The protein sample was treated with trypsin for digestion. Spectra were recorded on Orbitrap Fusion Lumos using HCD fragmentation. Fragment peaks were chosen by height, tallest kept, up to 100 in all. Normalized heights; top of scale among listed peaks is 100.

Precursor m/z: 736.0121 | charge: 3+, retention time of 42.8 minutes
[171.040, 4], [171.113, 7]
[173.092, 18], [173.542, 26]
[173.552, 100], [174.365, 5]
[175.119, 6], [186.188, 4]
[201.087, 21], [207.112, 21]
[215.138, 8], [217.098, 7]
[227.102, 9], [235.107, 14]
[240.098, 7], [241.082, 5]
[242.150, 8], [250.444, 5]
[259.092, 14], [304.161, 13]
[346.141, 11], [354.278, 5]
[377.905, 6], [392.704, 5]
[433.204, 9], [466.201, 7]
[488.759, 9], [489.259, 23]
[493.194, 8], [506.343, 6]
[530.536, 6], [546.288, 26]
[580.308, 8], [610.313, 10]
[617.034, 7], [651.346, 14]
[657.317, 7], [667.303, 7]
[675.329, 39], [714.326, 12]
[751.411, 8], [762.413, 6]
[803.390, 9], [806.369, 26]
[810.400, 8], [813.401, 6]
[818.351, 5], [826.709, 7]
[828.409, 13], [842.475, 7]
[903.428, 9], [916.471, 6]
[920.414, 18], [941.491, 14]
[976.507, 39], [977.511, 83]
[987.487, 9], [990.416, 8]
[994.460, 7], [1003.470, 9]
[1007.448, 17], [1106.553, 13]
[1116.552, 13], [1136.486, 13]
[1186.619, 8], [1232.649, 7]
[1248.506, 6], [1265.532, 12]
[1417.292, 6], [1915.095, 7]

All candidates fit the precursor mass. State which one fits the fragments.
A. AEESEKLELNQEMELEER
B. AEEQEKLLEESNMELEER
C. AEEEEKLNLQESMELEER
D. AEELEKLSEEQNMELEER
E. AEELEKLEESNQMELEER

AEEQEKLLEESNMELEER, listed as B. b and y ions with a match: 8 for A, 15 for B, 9 for C, 9 for D and 8 for E.

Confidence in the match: very high, 99%
Peak labels:
- 173.092: a2
- 175.119: y1
- 201.087: b2
- 304.161: y2
- 433.204: y3
- 546.288: y4
- 657.317: y5-H2O
- 675.329: y5
- 806.369: y6
- 810.400: y13++
- 828.409: b7
- 920.414: y7
- 941.491: b8
- 990.416: y8-NH3
- 994.460: y16-H2O++
- 1003.470: y16++
- 1007.448: y8
- 1136.486: y9
- 1248.506: y10-NH3
- 1265.532: y10
Probably mixed in: FSEEPEVAANFTK (2+, m/z 734.85): b2 235.107, b4 493.194, y5 580.308, y6 651.346, b7 818.351, y9 976.507